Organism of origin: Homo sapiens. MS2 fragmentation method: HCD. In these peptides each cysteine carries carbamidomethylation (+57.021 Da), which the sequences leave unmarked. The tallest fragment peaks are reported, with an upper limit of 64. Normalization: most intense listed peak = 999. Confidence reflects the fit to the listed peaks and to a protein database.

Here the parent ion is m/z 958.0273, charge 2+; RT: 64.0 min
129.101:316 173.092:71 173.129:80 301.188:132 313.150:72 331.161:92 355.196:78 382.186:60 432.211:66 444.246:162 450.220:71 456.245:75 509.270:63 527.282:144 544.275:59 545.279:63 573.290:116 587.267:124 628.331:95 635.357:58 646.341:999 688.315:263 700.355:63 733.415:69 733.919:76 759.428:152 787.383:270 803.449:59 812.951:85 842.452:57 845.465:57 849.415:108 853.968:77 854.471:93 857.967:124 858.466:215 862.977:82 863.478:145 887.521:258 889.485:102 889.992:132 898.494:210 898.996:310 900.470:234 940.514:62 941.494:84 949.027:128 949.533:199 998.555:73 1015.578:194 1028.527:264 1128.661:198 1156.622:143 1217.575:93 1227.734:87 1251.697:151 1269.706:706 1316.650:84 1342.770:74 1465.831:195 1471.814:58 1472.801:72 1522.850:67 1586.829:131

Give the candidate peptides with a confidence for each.
SLKDEDVLQKLPVGTTAT
Estimated confidence: 0.99
Other contenders: none found

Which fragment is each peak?
173.092: y2-H2O, 173.129: a2, 331.161: internal GTTA, 355.196: internal PVGT, 432.211: y5-H2O, 444.246: b4, 450.220: y5, 456.245: internal DVLQ, 527.282: internal PVGTTA, 573.290: b5, 628.331: y7-H2O, 635.357: b11++, 646.341: y7, 688.315: b6, 733.415: b13++, 733.919: b13++ iso1, 759.428: y8, 787.383: b7, 803.449: b15-H2O++, 853.968: b16-H2O++, 854.471: b16-H2O++ iso1, 857.967: y16++, 858.466: y16++ iso1, 862.977: b16++, 863.478: b16++ iso1, 887.521: y9, 889.485: b17-H2O++, 889.992: b17-H2O++ iso1, 898.494: b17++, 898.996: b17++ iso1, 900.470: b8, 949.027: prec-H2O++, 949.533: prec-H2O++ iso1, 998.555: y10-NH3, 1015.578: y10, 1028.527: b9, 1128.661: y11, 1156.622: b10, 1227.734: y12, 1251.697: b11-H2O, 1269.706: b11, 1342.770: y13, 1465.831: b13, 1471.814: y14, 1522.850: b14, 1586.829: y15

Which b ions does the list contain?
b4, b5, b6, b7, b8, b9, b10, b11, b13, b14, b16 and b17.

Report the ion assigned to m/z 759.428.
What appears at m/z 759.428 is y8, namely the last 8 residues (LPVGTTAT), charge 1+.